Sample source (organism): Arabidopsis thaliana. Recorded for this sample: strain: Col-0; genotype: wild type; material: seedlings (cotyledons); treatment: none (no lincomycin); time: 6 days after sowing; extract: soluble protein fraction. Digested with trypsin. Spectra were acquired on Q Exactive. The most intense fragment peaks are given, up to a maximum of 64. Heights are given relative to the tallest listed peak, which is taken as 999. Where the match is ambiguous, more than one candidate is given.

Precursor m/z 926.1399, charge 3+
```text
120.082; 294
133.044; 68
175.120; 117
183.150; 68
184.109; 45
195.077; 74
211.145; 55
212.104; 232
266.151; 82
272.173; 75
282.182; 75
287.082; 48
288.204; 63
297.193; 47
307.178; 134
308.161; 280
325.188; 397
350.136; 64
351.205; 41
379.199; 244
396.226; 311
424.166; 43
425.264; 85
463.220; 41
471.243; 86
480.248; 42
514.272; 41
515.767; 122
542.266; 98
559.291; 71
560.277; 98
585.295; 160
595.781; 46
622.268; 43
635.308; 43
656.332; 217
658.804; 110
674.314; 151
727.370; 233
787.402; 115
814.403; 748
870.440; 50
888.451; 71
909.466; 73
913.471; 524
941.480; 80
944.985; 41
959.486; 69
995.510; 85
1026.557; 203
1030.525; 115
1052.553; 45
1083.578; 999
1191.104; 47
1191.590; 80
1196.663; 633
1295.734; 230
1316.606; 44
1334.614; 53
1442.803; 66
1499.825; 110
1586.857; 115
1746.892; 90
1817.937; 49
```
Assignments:
175.120  y1 +R
288.204  y2 +I
425.264  y3 +H
585.295  y4 +C(+57.02)
656.332  y5 +A
727.370  y6 +A
814.403  y7 +S
913.471  y8 +V
1026.557  y9 +L
1083.578  y10 +G
1196.663  y11 +L
1295.734  y12 +V
1442.803  y13 +F
1499.825  y14 +G
1586.857  y15 +S
1746.892  y16 +C(+57.02)
1817.937  y17 +A
909.466  y17^2
944.985  y18^2 +A
995.510  y19^2 +T
1191.104  y22^2 +YDI
212.104  b2 +NP
325.188  b3 +L
396.226  b4 +A
559.291  b5 +Y
674.314  b6 +D
787.402  b7 +I
888.451  b8 +T
959.486  b9 +A
1030.525  b10 +A
1334.614  b13 +C(+57.02)SG
195.077  b2-NH3
307.178  b3-H2O
308.161  b3-NH3
379.199  b4-NH3
542.266  b5-NH3
870.440  b8-H2O
941.480  b9-H2O
1316.606  b13-H2O
184.109  a2
297.193  a3
183.150  int. PL-CO
211.145  int. PL
282.182  int. PLA
350.136  int. AYD
463.220  int. LAYD
560.277  int. PLAYD
120.082  immonium F
133.044  immonium C(cam)
Top candidate: NPLAYDITAAC(+57.02)SGFVLGLVSAAC(+57.02)HIR
Posterior probability: 0.98
Modified residues: carbamidomethylation on C11 and carbamidomethylation on C23; Precursor mass error: +5.1 ppm; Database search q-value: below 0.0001